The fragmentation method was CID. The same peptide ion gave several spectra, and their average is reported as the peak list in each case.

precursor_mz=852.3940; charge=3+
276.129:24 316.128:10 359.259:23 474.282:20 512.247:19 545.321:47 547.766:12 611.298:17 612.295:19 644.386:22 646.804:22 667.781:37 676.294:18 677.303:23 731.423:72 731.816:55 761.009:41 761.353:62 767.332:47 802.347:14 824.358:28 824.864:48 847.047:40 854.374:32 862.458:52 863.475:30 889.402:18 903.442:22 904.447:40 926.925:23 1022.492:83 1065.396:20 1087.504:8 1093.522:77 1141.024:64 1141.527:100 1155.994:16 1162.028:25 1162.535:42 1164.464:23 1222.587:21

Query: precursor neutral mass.
It is 2554.160 Da, since (m/z − 1.00728) × 3 gives that value.

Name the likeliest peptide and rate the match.
1. TMTEDDDKEVVAQAC(+57.02)MSVADIVK, probability 99%

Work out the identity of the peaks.
b3-H2O at 316.128; y3 at 359.259; y4 at 474.282; y5 at 545.321; y11^2 at 611.298; y6 at 644.386; y12^2 at 646.804; b12^2 at 667.781; y7 at 731.423; b13^2 at 731.816; b14^2 at 767.332; y8 at 862.458; y8 13C at 863.475; y9 at 1022.492; b9 at 1065.396; y10 at 1093.522; y21^2 at 1162.028; y21^2 13C at 1162.535; b10 at 1164.464

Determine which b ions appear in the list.
b9, b10, b12, b13 and b14.